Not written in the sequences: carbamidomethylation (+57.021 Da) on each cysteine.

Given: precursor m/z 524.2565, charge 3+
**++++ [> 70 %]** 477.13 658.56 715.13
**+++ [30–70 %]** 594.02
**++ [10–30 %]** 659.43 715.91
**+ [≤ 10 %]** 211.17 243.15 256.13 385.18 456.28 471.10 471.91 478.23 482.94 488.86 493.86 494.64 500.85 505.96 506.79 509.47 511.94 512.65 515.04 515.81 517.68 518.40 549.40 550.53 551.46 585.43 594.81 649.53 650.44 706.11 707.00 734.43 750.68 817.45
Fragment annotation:
- y9++, 493.86
- y10++ +I, 550.53
- y11++ +S, 594.02
- y12++ +E, 658.56
- y13++ +I, 715.13
- y13+++, 477.13
- y14++ +A, 750.68
- b3 +AAI, 256.13
- b4 +E, 385.18
- b10++, 511.94
- y12-H2O++, 649.53
- y13-H2O+++, 471.10
- prec-H2O+++, 518.40
Ranked matches:
1. AAIESIDHGQMEAAK - 99%
PTMs: none
Intensity explained: 79%
Bond coverage: 7 of 14
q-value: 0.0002

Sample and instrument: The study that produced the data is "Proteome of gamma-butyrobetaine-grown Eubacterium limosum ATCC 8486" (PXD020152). The sample under study is from Eubacterium limosum. The sample: strain: ATCC 8486; genome: CP019962.1; material: cells; treatment: gamma-butyrobetaine as growth substrate; dose: 50 mM; medium: defined anaerobic low salt medium. Peptides were generated by digestion with trypsin. Instrument = Orbitrap Fusion. Fragment tolerance: 0.5 m/z.